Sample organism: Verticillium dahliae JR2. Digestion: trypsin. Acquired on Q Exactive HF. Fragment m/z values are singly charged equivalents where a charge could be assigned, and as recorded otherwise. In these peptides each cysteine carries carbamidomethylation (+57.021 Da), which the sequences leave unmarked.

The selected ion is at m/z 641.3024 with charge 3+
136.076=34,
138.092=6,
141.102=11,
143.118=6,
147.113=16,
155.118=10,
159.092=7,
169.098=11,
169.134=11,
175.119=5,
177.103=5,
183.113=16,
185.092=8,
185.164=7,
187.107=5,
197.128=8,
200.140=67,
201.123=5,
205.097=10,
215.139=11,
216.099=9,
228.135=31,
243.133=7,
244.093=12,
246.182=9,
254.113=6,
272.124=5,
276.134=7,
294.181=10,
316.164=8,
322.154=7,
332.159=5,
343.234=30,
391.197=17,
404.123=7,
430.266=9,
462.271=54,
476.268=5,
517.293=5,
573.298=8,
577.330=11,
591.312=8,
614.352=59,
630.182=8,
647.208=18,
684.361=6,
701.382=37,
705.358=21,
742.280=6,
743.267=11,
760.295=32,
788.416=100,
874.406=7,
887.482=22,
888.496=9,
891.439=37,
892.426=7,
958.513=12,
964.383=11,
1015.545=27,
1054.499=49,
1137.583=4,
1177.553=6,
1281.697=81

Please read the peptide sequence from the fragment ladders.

With m/z 641.3024 and charge 3+, the precursor has a neutral mass of 1920.885 Da.

y ions: C-terminus first, starting mass water plus a proton (19.018):
y1 147.113: +128.095 = K
y2 246.182: +99.069 = V
y3 343.234: +97.052 = P
y4 430.266: +87.032 = S
y5 517.293: +87.027 = S
y6 614.352: +97.059 = P
y7 701.382: +87.030 = S
y8 788.416: +87.034 = S
y9 887.482: +99.066 = V
y10 958.513: +71.031 = A
y11 1015.545: +57.032 = G
The gap from the last y ion to the whole peptide (MH+) is 906.35, which corresponds to a gap of unknown composition

The b series goes from the N-terminus, and its starting value is a proton (1.007):
b2 244.093: +243.086 = a gap that may be D + Q, or E + N, or G + W (this step gives no order)
b3 404.123: +160.030 = C(+57.02)
b ion 647.208: +243.085 = a gap that may be D + Q, or E + N, or G + W (this step gives no order)
b ion 760.295: +113.087 = L/I
b ion 964.383: +204.088 = a gap that may be F + G (this step gives no order)

Across the two ladders, b 760.295 to the complement of y 1015.545: 147.06 = F

Putting the steps together: [gap 243.086]C[gap 243.085]LFGAVSSPSSPVK. This is not a full sequence. Any L could be I.

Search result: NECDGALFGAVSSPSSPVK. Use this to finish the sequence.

The gap of 243.086 is NE, calculated 243.086.
The gap of 243.085 is DGA, calculated 243.086.
The peptide's calculated mass is 1920.889 Da.

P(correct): 0.99
Fragment matches: 147.113 (y1+), 246.182 (y2+), 343.234 (y3+), 430.266 (y4+), 517.293 (y5+), 614.352 (y6+), 701.382 (y7+), 788.416 (y8+), 887.482 (y9+), 958.513 (y10+), 1015.545 (y11+), 244.093 (b2+), 404.123 (b3+), 647.208 (b6+), 760.295 (b7+), 964.383 (b9+), 684.361 (y7-NH3+), 573.298 (y12-NH3++), 630.182 (b6-NH3+), 742.280 (b7-H2O+), 743.267 (b7-NH3+), 216.099 (a2+), 169.098 (int VS-H2O), 169.134 (int PV-CO), 177.103 (int FG-CO), 185.092 (int SP), 187.107 (int VS), 197.128 (int PV), 205.097 (int FG), 228.135 (int GAV), 254.113 (int SSP-H2O), 272.124 (int SSP), 276.134 (int FGA)